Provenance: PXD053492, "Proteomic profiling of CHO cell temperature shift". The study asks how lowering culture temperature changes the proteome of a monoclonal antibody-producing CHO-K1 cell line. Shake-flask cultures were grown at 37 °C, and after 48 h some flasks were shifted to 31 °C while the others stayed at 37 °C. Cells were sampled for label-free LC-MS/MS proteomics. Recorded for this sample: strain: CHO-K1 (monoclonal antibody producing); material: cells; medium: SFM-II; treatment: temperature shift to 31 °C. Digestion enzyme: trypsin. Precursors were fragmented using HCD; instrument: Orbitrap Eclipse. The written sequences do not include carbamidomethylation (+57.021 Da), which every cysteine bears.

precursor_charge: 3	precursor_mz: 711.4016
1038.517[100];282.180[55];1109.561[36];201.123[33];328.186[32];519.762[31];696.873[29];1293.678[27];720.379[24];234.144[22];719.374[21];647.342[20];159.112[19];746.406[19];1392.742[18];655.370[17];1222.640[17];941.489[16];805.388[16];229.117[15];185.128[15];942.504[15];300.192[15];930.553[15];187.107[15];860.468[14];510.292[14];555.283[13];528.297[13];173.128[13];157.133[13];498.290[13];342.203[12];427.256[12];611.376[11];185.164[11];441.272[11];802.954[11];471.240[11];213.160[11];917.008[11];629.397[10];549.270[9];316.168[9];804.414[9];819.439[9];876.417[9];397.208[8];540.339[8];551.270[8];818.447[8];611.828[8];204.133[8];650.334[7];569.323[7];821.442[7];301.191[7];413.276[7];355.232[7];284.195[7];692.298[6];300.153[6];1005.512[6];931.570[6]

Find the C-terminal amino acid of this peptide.
That is lysine (K).

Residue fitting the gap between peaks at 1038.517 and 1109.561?
The residue mass of alanine (A) is 71.037, which matches the gap of 71.044.

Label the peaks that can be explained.
234.144  y2 +SK
804.414  y8
471.240  y9(2+) +H
1038.517  y10 +P
519.762  y10(2+)
1109.561  y11 +A
555.283  y11(2+)
1222.640  y12 +L
611.828  y12(2+)
1293.678  y13 +A
647.342  y13(2+)
1392.742  y14 +V
696.873  y14(2+)
746.406  y15(2+) +V
802.954  y16(2+) +L
860.468  y17(2+) +D
917.008  y18(2+) +L
201.123  b2 +LS
300.192  b3 +V
413.276  b4 +L
528.297  b5 +D
282.180  b3-H2O
510.292  b5-H2O
173.128  a2
157.133  AL-CO internal
159.112  SV-CO internal
185.128  AL internal
185.164  VL-CO internal
187.107  SV internal
213.160  VL internal
229.117  LD internal
284.195  VAL internal
328.186  VLD internal
342.203  LDL internal
355.232  VALA internal
427.256  DLVV internal
441.272  VLDL internal

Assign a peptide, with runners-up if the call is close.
{"LSVLDLVVALAPHADEAAISK": 0.99}

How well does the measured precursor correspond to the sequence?
m/z (calc) = 711.4036; error = -2.8 ppm.

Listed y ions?
y2, y8, y9, y10, y11, y12, y13, y14, y15, y16, y17 and y18.

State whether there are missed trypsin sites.
Zero missed sites.

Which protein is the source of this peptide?
RRP12-like protein (I79_003416, G3GZW7), residues 849 to 869; number of other genes with the same peptide: 2.